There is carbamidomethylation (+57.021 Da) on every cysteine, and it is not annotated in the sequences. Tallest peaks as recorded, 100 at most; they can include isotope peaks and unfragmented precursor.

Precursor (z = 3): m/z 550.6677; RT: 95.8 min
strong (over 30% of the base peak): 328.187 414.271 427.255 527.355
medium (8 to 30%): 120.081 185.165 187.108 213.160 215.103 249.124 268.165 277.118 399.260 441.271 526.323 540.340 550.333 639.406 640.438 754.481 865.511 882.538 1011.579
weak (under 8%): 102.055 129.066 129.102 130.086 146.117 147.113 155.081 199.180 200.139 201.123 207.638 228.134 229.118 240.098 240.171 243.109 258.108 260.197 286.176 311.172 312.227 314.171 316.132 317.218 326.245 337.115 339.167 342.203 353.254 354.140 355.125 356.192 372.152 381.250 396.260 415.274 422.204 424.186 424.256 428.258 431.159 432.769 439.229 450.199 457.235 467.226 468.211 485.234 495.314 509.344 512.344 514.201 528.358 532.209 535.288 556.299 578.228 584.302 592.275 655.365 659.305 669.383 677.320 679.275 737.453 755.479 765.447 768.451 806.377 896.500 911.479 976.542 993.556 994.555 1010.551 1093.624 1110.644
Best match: IVDVLVEQNIIPGIK [almost certain, 99%]
Elemental formula: C76H132N18O22 | Monoisotopic mass: 1648.9764 Da | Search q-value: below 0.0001 | Neutral mass: 1648.981 Da | Order taken from the database: I1-V2
Identified fragments: 147.113 is y_1 +K | 260.197 is y_2 +I | 317.218 is y_3 +G | 414.271 is y_4 +P | 207.638 is y_4(2+) | 527.355 is y_5 +I | 640.438 is y_6 +I | 754.481 is y_7 +N | 882.538 is y_8 +Q | 1011.579 is y_9 +E | 1110.644 is y_10 +V | 213.160 is b_2 +IV | 328.187 is b_3 +D | 427.255 is b_4 +V | 540.340 is b_5 +L | 639.406 is b_6 +V | 768.451 is b_7 +E | 896.500 is b_8 +Q | 1010.551 is b_9 +N | 129.102 is y_1-18 | 130.086 is y_1-17 | 396.260 is y_4-18 | 737.453 is y_7-17 | 865.511 is y_8-17 | 994.555 is y_9-17 | 1093.624 is y_10-17 | 185.165 is a_2 | 399.260 is a_4 | 512.344 is a_5 | 155.081 is internal-PG | 187.108 is internal-VD-28 | 200.139 is internal-NI-28 | 201.123 is internal-VE-28 | 215.103 is internal-VD | 228.134 is internal-NI | 229.118 is internal-VE | 240.098 is internal-EQ-18 | 243.109 is internal-QN | 258.108 is internal-EQ | 268.165 is internal-IPG | 312.227 is internal-VLV | 314.171 is internal-VDV | 342.203 is internal-LVE | 354.140 is internal-EQN-18 | 356.192 is internal-QNI | 372.152 is internal-EQN | 381.250 is internal-IIPG | 441.271 is internal-VLVE | 485.234 is internal-EQNI | 102.055 is immonium E | 415.274 is y_4 iso1 | 428.258 is b_4 iso1 | 528.358 is y_5 iso1 | 755.479 is y_7 iso1

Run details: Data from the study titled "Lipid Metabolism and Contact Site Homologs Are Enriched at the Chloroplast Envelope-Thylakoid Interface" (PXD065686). Taxonomy: Lathyrus oleraceus. The sample: material: chloroplast membrane fraction; extract: sucrose gradient membrane fraction, in-gel tryptic digest. Proteins were proteolysed with trypsin. Which instrument? Orbitrap Eclipse.